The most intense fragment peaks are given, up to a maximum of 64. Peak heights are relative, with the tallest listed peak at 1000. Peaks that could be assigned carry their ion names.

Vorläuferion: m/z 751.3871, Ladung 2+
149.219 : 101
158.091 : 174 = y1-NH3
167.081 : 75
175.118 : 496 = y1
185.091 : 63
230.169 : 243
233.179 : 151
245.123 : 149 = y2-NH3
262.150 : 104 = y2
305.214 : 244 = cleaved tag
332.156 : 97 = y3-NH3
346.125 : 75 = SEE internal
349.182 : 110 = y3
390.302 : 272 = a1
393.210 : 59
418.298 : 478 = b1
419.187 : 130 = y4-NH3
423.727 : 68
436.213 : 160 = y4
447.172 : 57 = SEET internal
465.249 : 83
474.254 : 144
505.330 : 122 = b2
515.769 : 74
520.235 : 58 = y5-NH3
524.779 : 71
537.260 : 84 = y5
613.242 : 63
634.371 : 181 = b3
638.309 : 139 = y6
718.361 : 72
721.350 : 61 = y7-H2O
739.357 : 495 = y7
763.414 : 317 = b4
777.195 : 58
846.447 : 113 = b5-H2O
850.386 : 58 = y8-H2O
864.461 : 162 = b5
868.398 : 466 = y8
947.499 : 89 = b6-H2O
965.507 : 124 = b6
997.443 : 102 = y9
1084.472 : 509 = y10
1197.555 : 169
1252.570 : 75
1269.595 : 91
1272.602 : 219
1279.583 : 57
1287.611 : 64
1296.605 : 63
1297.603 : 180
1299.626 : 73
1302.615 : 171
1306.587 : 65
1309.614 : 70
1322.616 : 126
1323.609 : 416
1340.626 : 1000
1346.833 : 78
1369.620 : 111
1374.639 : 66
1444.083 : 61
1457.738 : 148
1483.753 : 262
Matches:
1. [+304.2071]-LSEETTTSSSR (prob. 0.99)
PTMs: a TMTpro tag on the N-terminus
Elemental formula: C54[13C]7H105N15[15N]2O26
Theoretical neutral mass: 1500.7592 Da
Mass error: +0.3 ppm
Matched intensity: 54%
Backbone bonds with an ion: 10 of 10
Residues whose order the peaks leave open: none

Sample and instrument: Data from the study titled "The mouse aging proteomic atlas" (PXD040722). Sample species: Mus musculus. Experimental condition: strain: C57BL/6J; genotype: wild type; mixed in run: ages 6, 15, 24 and 30 months. Cleavage enzyme: trypsin. Recorded on Orbitrap Fusion Lumos.